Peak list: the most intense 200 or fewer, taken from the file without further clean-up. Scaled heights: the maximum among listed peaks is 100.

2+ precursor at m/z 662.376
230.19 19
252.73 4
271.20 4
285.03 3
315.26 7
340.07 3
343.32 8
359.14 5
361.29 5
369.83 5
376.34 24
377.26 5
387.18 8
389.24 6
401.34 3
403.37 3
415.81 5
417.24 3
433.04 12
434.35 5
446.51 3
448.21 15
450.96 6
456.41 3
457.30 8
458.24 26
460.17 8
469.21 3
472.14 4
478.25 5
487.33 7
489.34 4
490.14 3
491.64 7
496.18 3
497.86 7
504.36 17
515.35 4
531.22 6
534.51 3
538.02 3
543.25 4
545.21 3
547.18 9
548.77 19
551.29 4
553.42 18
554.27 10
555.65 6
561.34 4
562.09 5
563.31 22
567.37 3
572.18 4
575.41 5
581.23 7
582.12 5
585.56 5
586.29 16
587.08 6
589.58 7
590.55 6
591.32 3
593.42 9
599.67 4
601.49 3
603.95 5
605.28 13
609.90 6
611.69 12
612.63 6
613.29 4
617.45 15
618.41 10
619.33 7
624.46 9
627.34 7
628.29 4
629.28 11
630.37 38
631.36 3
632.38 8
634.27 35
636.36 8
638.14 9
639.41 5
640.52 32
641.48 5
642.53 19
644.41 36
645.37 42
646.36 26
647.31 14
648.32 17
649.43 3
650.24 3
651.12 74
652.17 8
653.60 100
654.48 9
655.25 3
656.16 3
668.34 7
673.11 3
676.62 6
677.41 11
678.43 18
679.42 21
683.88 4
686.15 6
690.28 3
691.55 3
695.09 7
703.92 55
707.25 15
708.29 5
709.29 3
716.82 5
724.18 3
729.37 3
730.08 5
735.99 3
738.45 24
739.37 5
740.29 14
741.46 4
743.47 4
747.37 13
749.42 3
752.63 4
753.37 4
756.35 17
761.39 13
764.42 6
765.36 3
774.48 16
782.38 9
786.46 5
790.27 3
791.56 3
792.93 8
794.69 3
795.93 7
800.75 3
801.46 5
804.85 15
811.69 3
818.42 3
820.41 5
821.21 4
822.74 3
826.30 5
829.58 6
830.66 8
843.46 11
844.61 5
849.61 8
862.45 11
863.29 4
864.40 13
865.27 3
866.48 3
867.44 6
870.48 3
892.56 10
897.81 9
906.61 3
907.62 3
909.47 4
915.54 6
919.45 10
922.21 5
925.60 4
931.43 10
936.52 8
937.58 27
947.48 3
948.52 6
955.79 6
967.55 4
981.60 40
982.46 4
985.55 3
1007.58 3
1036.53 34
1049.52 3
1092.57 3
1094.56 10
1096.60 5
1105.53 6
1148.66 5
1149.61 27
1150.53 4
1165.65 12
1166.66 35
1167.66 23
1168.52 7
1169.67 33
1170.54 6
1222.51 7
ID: [+229.1629]-LNESTYVLR - 99%
Mods: a TMT 6/10/11-plex tag on the N-terminus | Explained intensity: 23% | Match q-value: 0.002 | Order not shown by the fragments: none
Annotated peaks:
ion	m/z
p-H2O++	653.60
y5	651.12
y8	981.60
b7	1036.53
b6	937.58
b8	1149.61
y6	738.45
b5-H2O	756.35
b3	586.29
b5	774.48
b6-H2O	919.45
y3	387.18
b1	343.32
b2	457.30
y5 iso1	652.17
a1	315.26
y7	867.44
y6 iso1	739.37
y8 iso1	982.46
b8 iso1	1150.53

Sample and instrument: Sample origin: Homo sapiens. Sample conditions: fraction: 2. Digestion enzyme: trypsin. Fragmentation by CID; spectra measured on Orbitrap Fusion Lumos. MS2 resolution: low (0.5 m/z tolerance).